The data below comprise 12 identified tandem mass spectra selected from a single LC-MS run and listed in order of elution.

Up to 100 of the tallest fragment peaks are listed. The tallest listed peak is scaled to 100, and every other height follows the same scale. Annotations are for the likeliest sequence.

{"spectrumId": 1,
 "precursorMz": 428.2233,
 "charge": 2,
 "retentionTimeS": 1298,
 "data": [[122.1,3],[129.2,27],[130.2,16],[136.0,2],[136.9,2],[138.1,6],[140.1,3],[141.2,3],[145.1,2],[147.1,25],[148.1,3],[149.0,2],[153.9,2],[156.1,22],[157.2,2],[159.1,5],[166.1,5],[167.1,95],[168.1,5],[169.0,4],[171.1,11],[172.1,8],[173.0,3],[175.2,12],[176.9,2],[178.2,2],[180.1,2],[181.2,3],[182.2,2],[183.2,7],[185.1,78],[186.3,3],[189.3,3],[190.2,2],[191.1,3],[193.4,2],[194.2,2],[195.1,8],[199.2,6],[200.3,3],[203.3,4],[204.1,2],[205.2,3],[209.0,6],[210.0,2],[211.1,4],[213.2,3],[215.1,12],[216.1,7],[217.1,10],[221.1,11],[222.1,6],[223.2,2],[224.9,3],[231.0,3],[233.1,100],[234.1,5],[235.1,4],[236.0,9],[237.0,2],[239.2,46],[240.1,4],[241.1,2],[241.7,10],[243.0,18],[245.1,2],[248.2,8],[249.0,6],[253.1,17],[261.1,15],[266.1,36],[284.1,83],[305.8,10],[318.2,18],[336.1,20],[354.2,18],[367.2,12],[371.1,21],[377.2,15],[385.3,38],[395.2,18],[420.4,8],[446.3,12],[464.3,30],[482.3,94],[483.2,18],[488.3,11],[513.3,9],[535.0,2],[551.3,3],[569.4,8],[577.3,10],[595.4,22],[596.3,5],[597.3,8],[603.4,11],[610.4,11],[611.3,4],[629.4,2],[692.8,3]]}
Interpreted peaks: 147.1 [y1], 284.1 [y2], 385.3 [y3], 482.3 [y4], 241.7 [y4++], 595.4 [y5], 261.1 [b2], 129.2 [y1-H2O], 266.1 [y2-H2O], 367.2 [y3-H2O], 464.3 [y4-H2O], 233.1 [a2], 483.2 [y4 M+1], 596.3 [y5 M+1]
Call: EMLPTHK
How sure: near certain

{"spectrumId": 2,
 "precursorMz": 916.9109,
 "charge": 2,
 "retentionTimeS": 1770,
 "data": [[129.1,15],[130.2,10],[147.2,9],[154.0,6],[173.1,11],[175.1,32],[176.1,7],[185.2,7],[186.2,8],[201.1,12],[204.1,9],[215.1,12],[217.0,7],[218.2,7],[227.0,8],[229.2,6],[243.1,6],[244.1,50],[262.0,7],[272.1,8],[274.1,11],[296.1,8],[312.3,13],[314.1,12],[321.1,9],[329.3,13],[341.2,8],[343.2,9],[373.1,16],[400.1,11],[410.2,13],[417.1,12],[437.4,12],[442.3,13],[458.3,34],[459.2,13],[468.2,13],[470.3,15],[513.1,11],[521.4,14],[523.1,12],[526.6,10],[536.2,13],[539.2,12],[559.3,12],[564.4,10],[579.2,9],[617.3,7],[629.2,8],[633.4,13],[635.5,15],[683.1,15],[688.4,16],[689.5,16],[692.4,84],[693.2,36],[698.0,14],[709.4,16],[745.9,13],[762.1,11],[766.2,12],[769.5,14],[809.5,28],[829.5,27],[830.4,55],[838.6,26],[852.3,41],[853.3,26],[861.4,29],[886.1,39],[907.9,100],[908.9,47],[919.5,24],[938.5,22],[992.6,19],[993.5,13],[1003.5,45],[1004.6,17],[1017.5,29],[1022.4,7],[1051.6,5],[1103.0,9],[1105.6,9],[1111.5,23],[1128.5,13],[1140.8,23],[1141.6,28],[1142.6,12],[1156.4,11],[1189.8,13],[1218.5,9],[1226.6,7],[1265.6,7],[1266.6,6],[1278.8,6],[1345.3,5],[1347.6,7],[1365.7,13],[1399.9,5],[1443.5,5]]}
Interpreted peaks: 147.2 [y1], 521.4 [y5], 635.5 [y6], 861.4 [y8], 1017.5 [y10], 1347.6 [y13], 129.1 [b2], 244.1 [b3], 688.4 [b7], 201.1 [y2-NH3], 617.3 [y6-H2O], 1128.5 [y11-NH3], 468.2 [b5-H2O], 1051.6 [b11-H2O], 329.3 [a4], 907.9 [precursor-H2O++]
Call: GADIESDQVGPENESSAK
How sure: near certain

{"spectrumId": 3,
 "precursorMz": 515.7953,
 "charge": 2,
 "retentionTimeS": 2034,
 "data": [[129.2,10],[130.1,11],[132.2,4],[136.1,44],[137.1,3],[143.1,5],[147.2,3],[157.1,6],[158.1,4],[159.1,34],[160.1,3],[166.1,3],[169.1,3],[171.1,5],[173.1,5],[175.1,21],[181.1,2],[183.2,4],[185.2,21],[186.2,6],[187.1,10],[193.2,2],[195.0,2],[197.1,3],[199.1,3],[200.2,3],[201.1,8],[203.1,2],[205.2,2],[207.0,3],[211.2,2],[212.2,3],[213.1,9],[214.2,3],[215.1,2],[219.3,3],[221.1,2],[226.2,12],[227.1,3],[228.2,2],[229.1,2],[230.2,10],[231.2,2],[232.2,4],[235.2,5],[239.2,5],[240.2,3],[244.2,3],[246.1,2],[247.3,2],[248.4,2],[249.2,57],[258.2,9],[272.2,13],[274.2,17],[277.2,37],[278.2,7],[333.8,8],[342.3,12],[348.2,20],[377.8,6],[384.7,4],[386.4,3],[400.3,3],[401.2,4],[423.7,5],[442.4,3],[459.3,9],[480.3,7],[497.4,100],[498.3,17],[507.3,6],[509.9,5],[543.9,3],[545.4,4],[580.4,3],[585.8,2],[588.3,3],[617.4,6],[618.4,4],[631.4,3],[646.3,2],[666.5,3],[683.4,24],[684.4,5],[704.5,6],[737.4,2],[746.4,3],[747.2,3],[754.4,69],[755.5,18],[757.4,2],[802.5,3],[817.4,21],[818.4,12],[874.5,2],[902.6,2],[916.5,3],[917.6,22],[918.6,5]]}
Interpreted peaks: 175.1 [y1], 272.2 [y2], 400.3 [y3], 497.4 [y4], 683.4 [y5], 342.3 [y5++], 754.4 [y6], 917.6 [y7], 459.3 [y7++], 277.2 [b2], 348.2 [b3], 631.4 [b5], 157.1 [y1-H2O], 480.3 [y4-NH3], 249.2 [a2], 136.1 [imm Y], 159.1 [imm W], 498.3 [y4 M+1], 684.4 [y5 M+1], 755.5 [y6 M+1], 918.6 [y7 M+1]
Call: IYAWPKPR
How sure: near certain

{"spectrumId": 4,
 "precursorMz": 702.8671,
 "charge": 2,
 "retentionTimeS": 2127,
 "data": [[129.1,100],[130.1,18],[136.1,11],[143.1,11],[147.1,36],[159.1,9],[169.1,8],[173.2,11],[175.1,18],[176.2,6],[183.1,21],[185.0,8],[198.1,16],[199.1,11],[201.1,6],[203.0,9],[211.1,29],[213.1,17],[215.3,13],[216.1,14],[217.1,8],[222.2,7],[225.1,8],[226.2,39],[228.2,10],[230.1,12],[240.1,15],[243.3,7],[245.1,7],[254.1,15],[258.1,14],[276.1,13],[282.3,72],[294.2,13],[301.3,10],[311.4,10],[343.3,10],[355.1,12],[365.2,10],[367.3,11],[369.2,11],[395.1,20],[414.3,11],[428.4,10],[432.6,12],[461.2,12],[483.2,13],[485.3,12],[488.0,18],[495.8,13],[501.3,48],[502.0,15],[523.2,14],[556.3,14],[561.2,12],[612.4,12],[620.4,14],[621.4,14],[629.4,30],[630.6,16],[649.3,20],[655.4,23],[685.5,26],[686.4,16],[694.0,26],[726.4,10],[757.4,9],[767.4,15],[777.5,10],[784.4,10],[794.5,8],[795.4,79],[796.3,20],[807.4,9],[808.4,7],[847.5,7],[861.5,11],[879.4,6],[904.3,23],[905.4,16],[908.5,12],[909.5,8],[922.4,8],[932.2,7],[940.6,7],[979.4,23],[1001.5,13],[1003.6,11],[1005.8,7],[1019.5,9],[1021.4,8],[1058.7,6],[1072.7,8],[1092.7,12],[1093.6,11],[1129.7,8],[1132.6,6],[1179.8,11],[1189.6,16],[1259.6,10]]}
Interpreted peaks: 147.1 [y1], 276.1 [y2], 461.2 [y4], 794.5 [y6], 922.4 [y7], 1021.4 [y8], 1179.8 [y10], 226.2 [b2], 483.2 [b5], 1058.7 [b9], 1129.7 [b10], 129.1 [y1-H2O], 1003.6 [y8-H2O], 367.3 [b4-NH3], 198.1 [a2], 694.0 [precursor-H2O++], 159.1 [imm W]
Call: PQGTVKWFNAEK
How sure: near certain

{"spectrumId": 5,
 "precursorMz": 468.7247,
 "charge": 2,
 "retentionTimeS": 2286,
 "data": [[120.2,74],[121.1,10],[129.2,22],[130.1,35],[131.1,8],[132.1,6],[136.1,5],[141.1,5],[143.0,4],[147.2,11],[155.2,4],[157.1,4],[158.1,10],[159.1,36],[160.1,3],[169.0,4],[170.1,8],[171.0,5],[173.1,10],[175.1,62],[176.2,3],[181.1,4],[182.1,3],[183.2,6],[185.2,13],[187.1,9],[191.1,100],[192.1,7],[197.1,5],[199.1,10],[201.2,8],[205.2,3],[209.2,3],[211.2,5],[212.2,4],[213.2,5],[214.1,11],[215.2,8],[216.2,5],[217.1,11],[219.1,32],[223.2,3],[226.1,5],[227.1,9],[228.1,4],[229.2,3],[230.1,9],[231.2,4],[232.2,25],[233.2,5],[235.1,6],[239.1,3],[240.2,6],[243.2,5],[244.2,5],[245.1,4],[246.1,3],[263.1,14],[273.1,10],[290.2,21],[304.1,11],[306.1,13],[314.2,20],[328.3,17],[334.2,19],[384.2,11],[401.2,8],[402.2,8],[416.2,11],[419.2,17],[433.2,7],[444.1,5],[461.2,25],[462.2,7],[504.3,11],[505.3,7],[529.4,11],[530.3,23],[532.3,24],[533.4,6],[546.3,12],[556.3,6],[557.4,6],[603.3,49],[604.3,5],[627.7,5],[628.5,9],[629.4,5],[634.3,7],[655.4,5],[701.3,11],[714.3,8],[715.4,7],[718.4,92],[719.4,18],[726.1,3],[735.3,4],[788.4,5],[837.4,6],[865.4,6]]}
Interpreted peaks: 175.1 [y1], 290.2 [y2], 419.2 [y3], 532.3 [y4], 603.3 [y5], 718.4 [y6], 865.4 [y7], 219.1 [b2], 334.2 [b3], 157.1 [y1-H2O], 158.1 [y1-NH3], 273.1 [y2-NH3], 401.2 [y3-H2O], 701.3 [y6-NH3], 201.2 [b2-H2O], 191.1 [a2], 120.2 [imm F], 533.4 [y4 M+1], 604.3 [y5 M+1], 719.4 [y6 M+1]
Call: AFDALEDR
How sure: near certain

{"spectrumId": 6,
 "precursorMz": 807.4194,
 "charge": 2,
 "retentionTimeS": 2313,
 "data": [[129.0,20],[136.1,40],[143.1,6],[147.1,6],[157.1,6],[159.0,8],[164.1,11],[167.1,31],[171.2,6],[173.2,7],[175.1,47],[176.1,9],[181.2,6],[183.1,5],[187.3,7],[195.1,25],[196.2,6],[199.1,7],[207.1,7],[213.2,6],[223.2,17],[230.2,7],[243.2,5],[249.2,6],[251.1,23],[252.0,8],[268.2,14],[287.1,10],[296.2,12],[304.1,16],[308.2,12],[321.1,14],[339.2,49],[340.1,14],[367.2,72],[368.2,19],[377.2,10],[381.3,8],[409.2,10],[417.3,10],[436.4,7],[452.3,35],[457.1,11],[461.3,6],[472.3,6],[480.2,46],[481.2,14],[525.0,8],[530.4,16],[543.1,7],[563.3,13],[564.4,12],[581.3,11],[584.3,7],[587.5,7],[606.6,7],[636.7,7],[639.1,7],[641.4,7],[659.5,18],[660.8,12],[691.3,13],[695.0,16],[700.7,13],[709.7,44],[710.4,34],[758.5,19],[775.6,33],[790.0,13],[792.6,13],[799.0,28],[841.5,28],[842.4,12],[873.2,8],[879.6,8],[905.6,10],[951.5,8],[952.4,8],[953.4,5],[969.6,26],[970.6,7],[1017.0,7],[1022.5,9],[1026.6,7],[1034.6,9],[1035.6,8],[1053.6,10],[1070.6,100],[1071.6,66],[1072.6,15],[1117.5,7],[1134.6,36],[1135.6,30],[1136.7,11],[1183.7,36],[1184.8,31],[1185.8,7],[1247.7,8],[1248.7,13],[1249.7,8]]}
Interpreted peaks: 175.1 [y1], 304.1 [y2], 417.3 [y3], 530.4 [y4], 659.5 [y5], 758.5 [y6], 905.6 [y7], 1134.6 [y9], 1247.7 [y10], 173.2 [b2], 230.2 [b3], 367.2 [b4], 480.2 [b5], 581.3 [b6], 157.1 [y1-H2O], 641.4 [y5-H2O], 1117.5 [y9-NH3], 213.2 [b3-NH3], 563.3 [b6-H2O], 691.3 [b7-H2O], 339.2 [a4], 452.3 [a5], 368.2 [b4 M+1], 481.2 [b5 M+1], 1135.6 [y9 M+1]
Call: ATGHITQM[+15.9949]VELIER
How sure: near certain

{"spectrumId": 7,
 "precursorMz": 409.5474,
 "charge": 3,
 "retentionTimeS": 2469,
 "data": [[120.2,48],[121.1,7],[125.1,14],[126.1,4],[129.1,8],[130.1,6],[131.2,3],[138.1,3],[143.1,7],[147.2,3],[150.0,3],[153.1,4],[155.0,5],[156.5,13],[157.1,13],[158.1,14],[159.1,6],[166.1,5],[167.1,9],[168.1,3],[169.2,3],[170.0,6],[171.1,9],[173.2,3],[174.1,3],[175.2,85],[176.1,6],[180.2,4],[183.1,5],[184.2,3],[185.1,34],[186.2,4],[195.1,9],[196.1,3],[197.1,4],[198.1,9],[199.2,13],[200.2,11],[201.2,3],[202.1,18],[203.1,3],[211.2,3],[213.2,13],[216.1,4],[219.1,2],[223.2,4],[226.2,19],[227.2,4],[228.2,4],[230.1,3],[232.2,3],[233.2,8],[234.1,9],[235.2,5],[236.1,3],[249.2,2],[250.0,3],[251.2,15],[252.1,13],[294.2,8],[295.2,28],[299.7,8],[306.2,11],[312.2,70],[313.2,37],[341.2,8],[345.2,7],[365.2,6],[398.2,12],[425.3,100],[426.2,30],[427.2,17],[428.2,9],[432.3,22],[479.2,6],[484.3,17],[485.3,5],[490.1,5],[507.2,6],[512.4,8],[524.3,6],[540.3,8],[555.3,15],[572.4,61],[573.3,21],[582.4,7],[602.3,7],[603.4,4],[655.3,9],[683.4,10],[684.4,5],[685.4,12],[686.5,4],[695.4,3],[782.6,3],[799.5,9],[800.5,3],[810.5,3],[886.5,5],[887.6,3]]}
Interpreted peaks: 175.2 [y1], 312.2 [y2], 425.3 [y3], 572.4 [y4], 685.4 [y5], 799.5 [y6], 886.5 [y7], 341.2 [b3], 655.3 [b6], 158.1 [y1-NH3], 294.2 [y2-H2O], 295.2 [y2-NH3], 555.3 [y4-NH3], 195.1 [b2-H2O], 524.3 [b5-H2O], 185.1 [a2], 213.2 [b2 or y3++], 120.2 [imm F], 426.2 [y3 M+1], 573.3 [y4 M+1], 686.5 [y5 M+1], 800.5 [y6 M+1], 887.6 [y7 M+1]
Call: DPQSNLFLHR
How sure: near certain

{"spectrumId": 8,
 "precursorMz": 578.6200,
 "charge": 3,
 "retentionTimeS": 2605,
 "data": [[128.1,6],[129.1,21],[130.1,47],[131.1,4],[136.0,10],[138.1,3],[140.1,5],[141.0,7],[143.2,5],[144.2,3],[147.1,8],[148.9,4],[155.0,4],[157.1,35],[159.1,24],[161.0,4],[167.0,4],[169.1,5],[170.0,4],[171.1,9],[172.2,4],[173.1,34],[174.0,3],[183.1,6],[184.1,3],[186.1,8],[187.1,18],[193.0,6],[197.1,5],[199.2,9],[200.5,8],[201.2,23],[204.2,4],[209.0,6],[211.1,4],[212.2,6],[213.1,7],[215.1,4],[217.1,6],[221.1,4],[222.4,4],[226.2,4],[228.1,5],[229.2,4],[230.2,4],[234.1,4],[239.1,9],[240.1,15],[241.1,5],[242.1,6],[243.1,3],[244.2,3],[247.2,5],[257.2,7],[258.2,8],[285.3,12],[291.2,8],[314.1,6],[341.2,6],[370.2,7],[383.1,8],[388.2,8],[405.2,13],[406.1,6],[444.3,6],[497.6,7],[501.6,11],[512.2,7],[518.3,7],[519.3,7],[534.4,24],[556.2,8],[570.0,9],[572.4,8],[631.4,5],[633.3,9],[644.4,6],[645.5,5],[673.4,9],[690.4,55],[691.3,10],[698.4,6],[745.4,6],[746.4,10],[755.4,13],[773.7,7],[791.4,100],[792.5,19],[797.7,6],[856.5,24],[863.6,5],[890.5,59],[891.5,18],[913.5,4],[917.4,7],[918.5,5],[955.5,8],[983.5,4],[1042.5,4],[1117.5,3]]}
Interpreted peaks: 147.1 [y1], 234.1 [y2], 291.2 [y3], 405.2 [y4], 518.3 [y5], 631.4 [y6], 917.4 [b9], 129.1 [y1-H2O], 171.1 [b2-H2O], 341.2 [b4-H2O], 159.1 [imm W], 918.5 [b9 M+1]
Call: TSAVRDGDDWIINGSK
How sure: very likely

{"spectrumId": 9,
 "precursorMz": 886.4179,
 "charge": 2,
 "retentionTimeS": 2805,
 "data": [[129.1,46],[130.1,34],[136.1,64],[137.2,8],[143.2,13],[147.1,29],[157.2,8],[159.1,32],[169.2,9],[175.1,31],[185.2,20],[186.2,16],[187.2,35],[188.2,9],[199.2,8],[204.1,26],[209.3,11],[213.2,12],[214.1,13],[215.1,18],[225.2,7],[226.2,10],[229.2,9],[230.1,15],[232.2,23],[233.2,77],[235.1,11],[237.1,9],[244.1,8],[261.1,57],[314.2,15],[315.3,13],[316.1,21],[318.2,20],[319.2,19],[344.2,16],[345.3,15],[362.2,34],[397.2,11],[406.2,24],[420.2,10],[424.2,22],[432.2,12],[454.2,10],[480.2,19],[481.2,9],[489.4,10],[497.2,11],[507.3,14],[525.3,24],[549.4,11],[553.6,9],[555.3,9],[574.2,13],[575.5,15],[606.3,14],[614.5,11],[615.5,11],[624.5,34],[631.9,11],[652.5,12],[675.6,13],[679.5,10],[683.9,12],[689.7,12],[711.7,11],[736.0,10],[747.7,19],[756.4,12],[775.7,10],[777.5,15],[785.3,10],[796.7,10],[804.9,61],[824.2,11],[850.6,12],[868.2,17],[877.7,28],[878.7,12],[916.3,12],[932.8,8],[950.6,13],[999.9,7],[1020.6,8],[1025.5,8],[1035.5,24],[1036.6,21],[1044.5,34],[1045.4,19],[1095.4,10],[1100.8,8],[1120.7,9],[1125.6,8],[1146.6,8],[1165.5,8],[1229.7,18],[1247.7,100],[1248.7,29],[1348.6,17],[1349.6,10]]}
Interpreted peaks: 147.1 [y1], 204.1 [y2], 319.2 [y3], 432.2 [y4], 1035.5 [y9], 1247.7 [y11], 624.5 [y11++], 1348.6 [y12], 756.4 [y13++], 804.9 [y14++], 261.1 [b2], 424.2 [b3], 525.3 [b4], 129.1 [y1-H2O], 187.2 [y2-NH3], 406.2 [b3-H2O], 507.3 [b4-H2O], 233.2 [a2], 497.2 [a4], 1165.5 [a10], 877.7 [precursor-H2O++], 1248.7 [y11 M+1], 1349.6 [y12 M+1]
Call: YPYTPDGNREFLDGK
How sure: near certain

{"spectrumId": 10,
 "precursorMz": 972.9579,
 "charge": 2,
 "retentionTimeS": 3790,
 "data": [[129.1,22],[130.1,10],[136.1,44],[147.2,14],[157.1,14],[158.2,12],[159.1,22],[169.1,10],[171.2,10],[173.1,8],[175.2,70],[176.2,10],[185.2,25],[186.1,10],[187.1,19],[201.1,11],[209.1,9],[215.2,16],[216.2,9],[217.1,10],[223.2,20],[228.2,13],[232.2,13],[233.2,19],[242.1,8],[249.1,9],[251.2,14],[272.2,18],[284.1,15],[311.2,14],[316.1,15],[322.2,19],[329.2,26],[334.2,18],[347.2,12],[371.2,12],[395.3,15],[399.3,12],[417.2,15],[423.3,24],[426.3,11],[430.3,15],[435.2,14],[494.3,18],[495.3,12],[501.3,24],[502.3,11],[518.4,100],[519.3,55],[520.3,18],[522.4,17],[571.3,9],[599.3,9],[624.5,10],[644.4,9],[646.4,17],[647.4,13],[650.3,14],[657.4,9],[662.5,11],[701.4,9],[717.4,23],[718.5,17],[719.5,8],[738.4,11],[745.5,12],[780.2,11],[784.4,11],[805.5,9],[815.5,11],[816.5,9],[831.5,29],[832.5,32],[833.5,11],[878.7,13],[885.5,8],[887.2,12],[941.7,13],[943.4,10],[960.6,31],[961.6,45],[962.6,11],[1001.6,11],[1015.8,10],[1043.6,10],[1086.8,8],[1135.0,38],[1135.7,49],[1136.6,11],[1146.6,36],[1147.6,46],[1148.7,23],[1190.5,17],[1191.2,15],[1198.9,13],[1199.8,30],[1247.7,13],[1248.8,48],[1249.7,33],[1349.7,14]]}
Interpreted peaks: 175.2 [y1], 322.2 [y2], 518.4 [y4], 646.4 [y5], 717.4 [y6], 831.5 [y7], 960.6 [y8], 1146.6 [y9], 1247.7 [y10], 624.5 [y10++], 251.2 [b2], 501.3 [y4-NH3], 233.2 [b2-H2O], 334.2 [b3-H2O], 435.2 [b4-H2O], 223.2 [a2], 159.1 [imm W]
Call: YSTTGSTTWENAQPVFR
How sure: near certain

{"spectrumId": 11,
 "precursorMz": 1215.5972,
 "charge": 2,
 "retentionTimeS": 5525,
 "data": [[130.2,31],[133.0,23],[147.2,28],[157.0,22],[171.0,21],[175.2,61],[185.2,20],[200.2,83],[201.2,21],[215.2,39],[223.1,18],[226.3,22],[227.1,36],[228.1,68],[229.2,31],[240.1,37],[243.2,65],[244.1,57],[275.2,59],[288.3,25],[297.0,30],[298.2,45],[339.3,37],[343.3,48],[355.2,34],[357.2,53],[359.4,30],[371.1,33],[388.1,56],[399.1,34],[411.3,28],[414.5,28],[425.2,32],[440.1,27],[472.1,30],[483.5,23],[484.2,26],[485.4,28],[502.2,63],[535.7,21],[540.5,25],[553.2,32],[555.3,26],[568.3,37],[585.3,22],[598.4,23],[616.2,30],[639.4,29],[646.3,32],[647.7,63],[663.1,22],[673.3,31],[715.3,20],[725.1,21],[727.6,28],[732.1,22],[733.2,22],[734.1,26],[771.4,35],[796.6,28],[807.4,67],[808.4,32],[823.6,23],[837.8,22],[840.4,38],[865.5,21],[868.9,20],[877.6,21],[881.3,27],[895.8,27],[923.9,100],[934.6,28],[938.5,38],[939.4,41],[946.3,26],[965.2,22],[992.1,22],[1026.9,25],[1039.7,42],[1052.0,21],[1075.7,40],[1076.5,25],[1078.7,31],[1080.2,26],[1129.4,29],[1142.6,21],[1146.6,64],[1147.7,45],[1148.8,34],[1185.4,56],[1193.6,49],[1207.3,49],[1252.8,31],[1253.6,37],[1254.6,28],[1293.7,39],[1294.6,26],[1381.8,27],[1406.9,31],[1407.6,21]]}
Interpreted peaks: 175.2 [y1], 807.4 [y7], 938.5 [y8], 1146.6 [y10], 1293.7 [y11], 1406.9 [y12], 243.2 [b2], 357.2 [b3], 585.3 [b5], 157.0 [y1-H2O], 568.3 [b5-NH3], 215.2 [a2], 808.4 [y7 M+1], 1147.7 [y10 M+1], 1294.6 [y11 M+1]
Call: IENLDPEAAAIFAHMGNYQAVR
How sure: near certain

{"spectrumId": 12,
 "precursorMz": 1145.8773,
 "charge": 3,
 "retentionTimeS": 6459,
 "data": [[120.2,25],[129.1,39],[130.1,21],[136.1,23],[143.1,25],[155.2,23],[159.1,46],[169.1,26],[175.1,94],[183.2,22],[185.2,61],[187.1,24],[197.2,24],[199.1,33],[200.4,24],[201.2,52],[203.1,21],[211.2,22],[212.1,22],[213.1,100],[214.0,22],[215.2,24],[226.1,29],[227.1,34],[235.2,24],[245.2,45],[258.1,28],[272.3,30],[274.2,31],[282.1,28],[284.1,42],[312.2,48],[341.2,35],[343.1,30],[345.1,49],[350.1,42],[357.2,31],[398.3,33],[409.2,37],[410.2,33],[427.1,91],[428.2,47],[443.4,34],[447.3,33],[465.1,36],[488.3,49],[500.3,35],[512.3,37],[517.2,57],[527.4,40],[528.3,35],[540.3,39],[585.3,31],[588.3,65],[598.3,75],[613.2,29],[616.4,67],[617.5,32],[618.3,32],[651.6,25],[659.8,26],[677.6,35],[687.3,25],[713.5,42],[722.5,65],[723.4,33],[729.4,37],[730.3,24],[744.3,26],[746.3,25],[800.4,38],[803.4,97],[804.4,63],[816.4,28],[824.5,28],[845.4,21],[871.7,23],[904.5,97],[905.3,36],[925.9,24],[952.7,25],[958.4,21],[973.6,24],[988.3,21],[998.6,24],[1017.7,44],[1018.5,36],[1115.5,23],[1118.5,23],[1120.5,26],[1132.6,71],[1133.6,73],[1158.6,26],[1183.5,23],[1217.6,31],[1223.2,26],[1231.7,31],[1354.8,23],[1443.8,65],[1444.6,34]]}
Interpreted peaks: 175.1 [y1], 274.2 [y2], 488.3 [y4], 746.3 [y6], 803.4 [y7], 904.5 [y8], 1017.7 [y9], 1132.6 [y10], 1231.7 [y11], 1443.8 [y13], 722.5 [y13++], 159.1 [b2], 345.1 [b4], 517.2 [b6], 729.4 [b8], 1217.6 [b12], 1115.5 [y10-NH3], 1223.2 [y22-H2O++], 212.1 [b3-H2O], 598.3 [b7-H2O], 816.4 [a9], 616.4 [b7 or y11++], 120.2 [imm F], 804.4 [y7 M+1], 905.3 [y8 M+1], 1444.6 [y13 M+1]
Call: ASADTAVIDEDEVVDSFDLPDVDLTGEELTVR
How sure: near certain

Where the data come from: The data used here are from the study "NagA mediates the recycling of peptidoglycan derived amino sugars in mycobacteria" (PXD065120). Taxon: Mycolicibacterium smegmatis. Sample details: material: whole cells; medium: Middlebrook 7H9; time: mid-exponential phase (OD600 0.8); genotype: wild type. Cleavage enzyme: trypsin. What were the spectra measured on? Orbitrap Fusion. Fragments were measured at unit resolution, so match them within 0.5 m/z.